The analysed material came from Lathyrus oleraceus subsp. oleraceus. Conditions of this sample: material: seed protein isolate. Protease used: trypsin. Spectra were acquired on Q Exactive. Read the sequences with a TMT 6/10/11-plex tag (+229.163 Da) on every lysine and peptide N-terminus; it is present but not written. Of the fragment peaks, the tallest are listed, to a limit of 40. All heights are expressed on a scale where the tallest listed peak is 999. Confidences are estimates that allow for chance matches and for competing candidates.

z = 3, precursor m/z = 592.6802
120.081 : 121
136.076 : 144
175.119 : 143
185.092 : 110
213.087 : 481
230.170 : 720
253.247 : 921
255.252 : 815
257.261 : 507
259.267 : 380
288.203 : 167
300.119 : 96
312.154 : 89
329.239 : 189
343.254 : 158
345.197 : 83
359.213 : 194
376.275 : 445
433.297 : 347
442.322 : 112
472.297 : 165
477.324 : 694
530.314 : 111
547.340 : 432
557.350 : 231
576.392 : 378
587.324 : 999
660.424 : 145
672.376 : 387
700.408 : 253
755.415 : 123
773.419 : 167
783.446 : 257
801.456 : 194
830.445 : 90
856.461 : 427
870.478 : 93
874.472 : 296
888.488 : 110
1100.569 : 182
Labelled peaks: {"230.170": "tag ion", "329.239": "b1", "376.275": "y1", "433.297": "y2", "442.322": "b2", "530.314": "y3-NH3", "547.340": "y3", "557.350": "b3", "660.424": "y4", "672.376": "b4", "755.415": "b5-H2O", "773.419": "b5", "856.461": "b6-H2O", "874.472": "b6"}
Interpretation: VLDDTTLEINGK, probability 99%
Modifications: only the fixed ones
Error: +5.9 ppm
Cleavages seen: 10 of 11
Neutral mass: 1775.019 Da
Probably co-isolated: ELDLTSPDVVTK (3+), giving b2 472.297, y2 477.324, y3 576.392, b3 587.324, b4 700.408, b5 801.456, b6 888.488, b8 1100.569